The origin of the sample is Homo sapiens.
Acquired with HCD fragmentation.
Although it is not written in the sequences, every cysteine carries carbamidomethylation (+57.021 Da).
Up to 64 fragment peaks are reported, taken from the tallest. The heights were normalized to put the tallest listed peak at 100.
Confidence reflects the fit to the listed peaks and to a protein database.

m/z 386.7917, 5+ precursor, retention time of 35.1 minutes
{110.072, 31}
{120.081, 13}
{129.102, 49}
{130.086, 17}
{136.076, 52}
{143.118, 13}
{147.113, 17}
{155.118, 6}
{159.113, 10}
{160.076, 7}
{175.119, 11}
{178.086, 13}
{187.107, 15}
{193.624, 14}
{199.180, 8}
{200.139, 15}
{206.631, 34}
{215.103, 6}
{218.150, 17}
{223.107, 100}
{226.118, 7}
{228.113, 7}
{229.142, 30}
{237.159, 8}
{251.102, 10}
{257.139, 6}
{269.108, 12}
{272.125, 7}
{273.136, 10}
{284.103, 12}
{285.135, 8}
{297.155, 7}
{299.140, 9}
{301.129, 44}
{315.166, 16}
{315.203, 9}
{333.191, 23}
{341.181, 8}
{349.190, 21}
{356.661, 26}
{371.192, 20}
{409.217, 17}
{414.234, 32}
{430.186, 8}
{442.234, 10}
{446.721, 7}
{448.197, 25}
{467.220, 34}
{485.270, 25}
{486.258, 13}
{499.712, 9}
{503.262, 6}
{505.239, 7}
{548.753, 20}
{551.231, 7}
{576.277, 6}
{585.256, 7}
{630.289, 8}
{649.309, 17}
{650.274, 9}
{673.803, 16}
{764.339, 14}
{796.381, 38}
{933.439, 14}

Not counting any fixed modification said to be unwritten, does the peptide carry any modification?
No, none.

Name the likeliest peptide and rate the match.
AKDVAVSYYHFYHMAK
Confidence: 0.99

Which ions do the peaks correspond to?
{"136.076": "Imm-Y", "129.102": "y1-H2O", "796.381": "y6", "467.220": "y7^2", "414.234": "b4", "110.072": "Imm-H", "448.197": "YHF internal", "485.270": "b5", "349.190": "y3", "548.753": "y8^2", "147.113": "y1", "130.086": "y1-NH3", "649.309": "y5", "218.150": "y2", "673.803": "y10^2", "315.166": "b3", "200.139": "b2", "933.439": "y7", "120.081": "Imm-F", "630.289": "y9^2", "585.256": "HFYH internal", "297.155": "b3-H2O"}

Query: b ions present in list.
b2, b3, b4 and b5.

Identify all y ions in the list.
y1, y2, y3, y5, y6, y7, y8, y9 and y10.

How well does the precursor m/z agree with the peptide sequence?
Expected m/z 386.7921; deviation -1.1 ppm.